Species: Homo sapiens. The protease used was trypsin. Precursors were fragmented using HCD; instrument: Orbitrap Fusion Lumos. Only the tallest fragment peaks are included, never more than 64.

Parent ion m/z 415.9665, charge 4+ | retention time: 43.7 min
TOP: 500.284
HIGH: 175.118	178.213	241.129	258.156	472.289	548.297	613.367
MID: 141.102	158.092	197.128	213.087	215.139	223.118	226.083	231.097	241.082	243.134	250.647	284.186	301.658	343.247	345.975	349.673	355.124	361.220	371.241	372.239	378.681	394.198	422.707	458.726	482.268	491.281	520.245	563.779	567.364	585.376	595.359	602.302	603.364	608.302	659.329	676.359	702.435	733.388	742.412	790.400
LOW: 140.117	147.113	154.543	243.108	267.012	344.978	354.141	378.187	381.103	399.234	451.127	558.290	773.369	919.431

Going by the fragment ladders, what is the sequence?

A neutral mass of 1659.837 Da follows from the precursor at m/z 415.9665 with charge 4+.

y ions in order from the C-terminus, measured from water plus a proton (19.018):
y1 175.118: +156.100 = R
y(n) 548.297: +373.179 = an open gap
y(n) 676.359: +128.062 = Q
y(n) 790.400: +114.041 = N
y(n) 919.431: +129.031 = E
Difference between MH+ and the last y ion: 741.41 = an open gap

b ladder from the N-terminus, baseline proton = 1.007:
b2 258.156: +257.149 = maybe E + K, or R + T; order not shown
b3 371.241: +113.085 = L/I
b4 500.284: +129.043 = E
b5 613.367: +113.083 = L/I
b6 742.412: +129.045 = E

That gives [gap 257.149]LELEENQ[gap 373.179]R; these steps do not settle the rest. L = Leu or Ile.

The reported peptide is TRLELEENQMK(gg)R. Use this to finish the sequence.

257.149: TR, 257.149 by calculation
373.179: MK(gg), 373.178 by calculation
The peptide's calculated mass is 1659.836 Da.

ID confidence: very high
Peak assignments: 175.118 (y1) | 548.297 (y3) | 676.359 (y4) | 790.400 (y5) | 919.431 (y6) | 258.156 (b2) | 371.241 (b3) | 500.284 (b4) | 250.647 (b4^2) | 613.367 (b5) | 742.412 (b6) | 158.092 (y1-NH3) | 659.329 (y4-NH3) | 773.369 (y5-NH3) | 241.129 (b2-NH3) | 482.268 (b4-H2O) | 595.359 (b5-H2O) | 343.247 (a3) | 472.289 (a4) | 585.376 (a5) | 215.139 (internal-LE-CO) | 243.108 (internal-NQ) | 243.134 (internal-LE) | 399.234 (internal-RLE)